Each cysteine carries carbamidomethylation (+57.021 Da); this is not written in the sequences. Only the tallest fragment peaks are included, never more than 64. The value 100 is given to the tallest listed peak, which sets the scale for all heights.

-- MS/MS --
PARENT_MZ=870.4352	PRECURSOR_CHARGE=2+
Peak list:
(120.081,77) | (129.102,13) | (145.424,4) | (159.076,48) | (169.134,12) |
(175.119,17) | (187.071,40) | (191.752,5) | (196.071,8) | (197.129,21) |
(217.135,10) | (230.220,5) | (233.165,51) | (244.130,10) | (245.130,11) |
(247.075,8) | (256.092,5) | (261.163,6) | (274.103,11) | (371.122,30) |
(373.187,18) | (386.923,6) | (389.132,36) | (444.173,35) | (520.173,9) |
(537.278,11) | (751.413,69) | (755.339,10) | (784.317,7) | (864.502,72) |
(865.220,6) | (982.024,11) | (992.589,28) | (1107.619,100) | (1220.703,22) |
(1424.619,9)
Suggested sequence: N(+0.98)ASDMIDKLTLTFNR (high, 98%)
Modified residues: deamidation on N1 | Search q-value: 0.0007 | Protein match: ATP synthase F(1) complex subunit gamma, mitochondrial (Atp5f1c, Q91VR2) | Organism: Mus musculus
Identified fragments:
120.081	immonium F
159.076	a2
175.119	y1
187.071	b2
244.130	internal DK
247.075	internal DM
256.092	b3-18
274.103	b3
371.122	b4-18
389.132	b4
520.173	b5
537.278	y4
751.413	y6
864.502	y7
992.589	y8
1107.619	y9
1220.703	y10

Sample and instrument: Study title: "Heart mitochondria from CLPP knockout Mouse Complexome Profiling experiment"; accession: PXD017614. Material from Mus musculus was analysed. Sample details: material: heart mitochondria; extract: digitonin, BN-PAGE gel slices. The digest was prepared with trypsin. Recorded on Q Exactive. The peak lists were processed by MaxQuant, which moves fragments of known charge to their 1+ m/z.